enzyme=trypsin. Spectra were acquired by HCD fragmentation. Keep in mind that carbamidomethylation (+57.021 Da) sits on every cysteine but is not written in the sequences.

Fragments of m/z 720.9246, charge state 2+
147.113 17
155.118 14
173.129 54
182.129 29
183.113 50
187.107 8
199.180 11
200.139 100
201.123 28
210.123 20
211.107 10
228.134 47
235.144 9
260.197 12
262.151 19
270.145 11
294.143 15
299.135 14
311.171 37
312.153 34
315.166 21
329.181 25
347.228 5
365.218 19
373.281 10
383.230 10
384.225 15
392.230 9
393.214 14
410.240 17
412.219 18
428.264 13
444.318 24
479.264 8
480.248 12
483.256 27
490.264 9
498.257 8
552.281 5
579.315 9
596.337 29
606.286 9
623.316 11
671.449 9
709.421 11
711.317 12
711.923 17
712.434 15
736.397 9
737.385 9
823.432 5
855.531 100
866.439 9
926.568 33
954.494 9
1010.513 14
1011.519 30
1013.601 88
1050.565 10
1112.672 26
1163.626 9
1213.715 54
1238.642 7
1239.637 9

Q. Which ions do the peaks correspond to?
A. 147.113 y1 +K, 260.197 y2 +I, 373.281 y3 +L, 444.318 y4 +A, 671.449 y6 +NI, 855.531 y8 +PS, 428.264 y8 2+, 926.568 y9 +A, 1013.601 y10 +S, 1112.672 y11 +V, 1213.715 y12 +T, 228.134 b2 +QV, 329.181 b3 +T, 210.123 b2-H2O, 211.107 b2-NH3, 311.171 b3-H2O, 312.153 b3-NH3, 410.240 b4-H2O, 498.257 b5-NH3, 866.439 b9-H2O, 1050.565 b11-H2O, 200.139 a2, 711.923 p-H2O 2+, 173.129 internal VT-CO, 183.113 internal VT-H2O, 187.107 internal VS, 201.123 internal VT, 299.135 internal PSN, 315.166 internal SNI, 412.219 internal PSNI, 483.256 internal PSNIA, 596.337 internal PSNIAL

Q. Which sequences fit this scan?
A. QVTVSAPSNIALIK
Estimated confidence: firm

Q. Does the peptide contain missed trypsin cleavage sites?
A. No missed sites.

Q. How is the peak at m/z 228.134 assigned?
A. m/z 228.134, ion b2, the first 2 residues (QV), charge 1+.

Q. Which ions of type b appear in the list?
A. b2 and b3.

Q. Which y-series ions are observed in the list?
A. y1, y2, y3, y4, y6, y8, y9, y10, y11 and y12.